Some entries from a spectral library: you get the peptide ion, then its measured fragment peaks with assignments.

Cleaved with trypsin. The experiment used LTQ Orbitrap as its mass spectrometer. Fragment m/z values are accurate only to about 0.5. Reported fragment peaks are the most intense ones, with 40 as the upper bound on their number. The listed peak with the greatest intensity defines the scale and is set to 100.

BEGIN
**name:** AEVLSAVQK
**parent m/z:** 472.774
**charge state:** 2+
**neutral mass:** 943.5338
Peak m/z, Intensity [%], Annotation
201.08, 11, b2
260.17, 8, 
261.11, 8, 
300.20, 8, b3
372.77, 8, y7^2
387.85, 6, 
413.13, 8, b4
416.29, 5, 
427.12, 5, 
430.65, 8, 
431.83, 29, 
442.39, 5, 
443.74, 6, 
444.82, 5, 
445.53, 8, 
448.16, 4, 
448.93, 4, 
449.68, 14, 
450.57, 7, 
454.57, 20, 
455.45, 10, 
456.51, 5, 
457.89, 7, 
461.23, 9, 
462.78, 9, 
463.77, 100, precursor-H2O^2
464.46, 33, 
466.84, 25, 
483.46, 4, 
516.44, 5, 
532.41, 17, y5
645.39, 21, y6
673.45, 5, 
716.67, 4, 
717.56, 7, 
743.91, 7, 
744.53, 25, y7
774.48, 9, 
797.78, 5, 
798.45, 6, b8
END
Confidence in the match: very high, 99%

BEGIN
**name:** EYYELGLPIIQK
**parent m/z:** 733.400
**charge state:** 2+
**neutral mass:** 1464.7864
Peak m/z, Intensity [%], Annotation
388.42, 10, y3
567.36, 22, b4-H2O
581.80, 10, 
598.54, 100, y5
646.45, 9, 
649.76, 10, 
670.47, 10, a5
680.27, 27, b5-H2O
691.13, 13, 
693.90, 10, 
698.40, 33, b5
699.33, 13, b5 M+1
711.47, 55, y6
712.48, 13, y6 M+1
713.68, 13, 
715.55, 12, 
716.53, 27, 
717.91, 27, 
720.33, 12, 
721.44, 11, 
722.14, 10, 
723.38, 14, 
724.56, 98, precursor-H2O^2
725.30, 15, precursor-NH3^2
726.98, 49, 
727.68, 66, 
728.72, 12, 
768.56, 87, y7
850.51, 17, b7-H2O
867.91, 11, 
868.64, 54, b7
881.75, 21, y8
932.58, 10, 
940.61, 10, 
998.71, 14, 
1060.52, 13, b9-H2O
1078.55, 25, b9
1173.82, 21, y10
1191.60, 11, b10
1320.78, 12, 
END
Confidence in the match: very high, 99%

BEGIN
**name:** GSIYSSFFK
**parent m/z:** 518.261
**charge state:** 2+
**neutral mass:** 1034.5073
Peak m/z, Intensity [%], Annotation
240.10, 17, b3-H2O
258.08, 8, b3
294.37, 5, y2
393.21, 7, 
409.25, 4, 
421.29, 12, b4
430.76, 6, 
441.26, 6, y3
446.23, 40, y7^2
476.50, 6, 
477.17, 4, 
480.28, 7, a5
481.24, 6, 
490.37, 8, b5-H2O
494.49, 5, 
495.61, 8, 
496.64, 4, 
499.54, 5, 
500.23, 12, 
501.20, 6, 
503.68, 4, 
506.12, 11, 
508.48, 39, b5
509.49, 96, precursor-H2O^2
511.60, 29, 
512.37, 26, 
528.47, 10, y4
591.48, 9, 
595.17, 5, b6
615.44, 42, y5
675.50, 4, 
690.51, 5, 
704.65, 4, 
742.52, 4, b7
778.35, 100, y6
806.41, 5, 
833.54, 5, 
871.26, 6, 
889.28, 12, b8
891.67, 12, y7
END
Confidence in the match: very high, 99%

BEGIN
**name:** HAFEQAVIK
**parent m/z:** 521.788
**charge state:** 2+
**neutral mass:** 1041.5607
Peak m/z, Intensity [%], Annotation
209.09, 11, b2
260.22, 3, y2
310.26, 2, 
338.38, 6, b3-H2O
359.04, 2, 
407.51, 2, 
414.31, 9, 
421.79, 2, 
457.40, 3, 
479.77, 3, 
480.82, 3, 
485.19, 4, b4
489.64, 3, 
499.25, 3, 
500.09, 3, 
503.53, 7, 
504.50, 9, 
505.31, 6, 
512.29, 27, 
513.04, 100, precursor-H2O^2
514.01, 3, 
515.25, 4, 
558.60, 2, y5
684.49, 4, b6
685.51, 2, 
687.40, 5, y6
688.58, 3, y6 M+1
704.53, 2, 
783.60, 11, b7
784.55, 4, b7 M+1
785.70, 2, 
808.56, 2, 
833.88, 5, 
834.52, 33, y7
835.62, 14, y7 M+1
845.57, 2, 
896.65, 9, b8
897.62, 3, b8 M+1
905.60, 14, y8
906.63, 7, y8 M+1
END
Confidence in the match: very high, 99%

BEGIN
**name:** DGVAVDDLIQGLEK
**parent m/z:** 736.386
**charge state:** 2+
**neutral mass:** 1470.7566
Peak m/z, Intensity [%], Annotation
416.47, 9, 
442.25, 11, b5
446.37, 24, y4
544.09, 9, 
544.71, 14, 
574.56, 14, y5
643.57, 14, 
683.47, 10, 
687.52, 12, y6
694.23, 8, 
698.26, 16, 
714.55, 9, 
718.38, 19, 
719.30, 9, 
720.44, 12, 
722.59, 11, 
727.61, 100, precursor-H2O^2
730.42, 19, 
756.38, 11, 
789.42, 21, 
898.41, 15, b9
910.64, 11, 
915.87, 13, 
929.14, 11, 
999.51, 9, 
1026.45, 16, b10
1027.84, 11, 
1029.82, 17, 
1030.66, 40, y9
1031.73, 10, y9 M+1
1129.46, 15, y10
1151.29, 16, 
1196.32, 15, 
1200.78, 11, y11
1201.70, 8, y11 M+1
1250.62, 32, 
1251.58, 11, 
1268.52, 41, 
1269.61, 21, 
1325.66, 16, b13
END
Confidence in the match: very high, 99%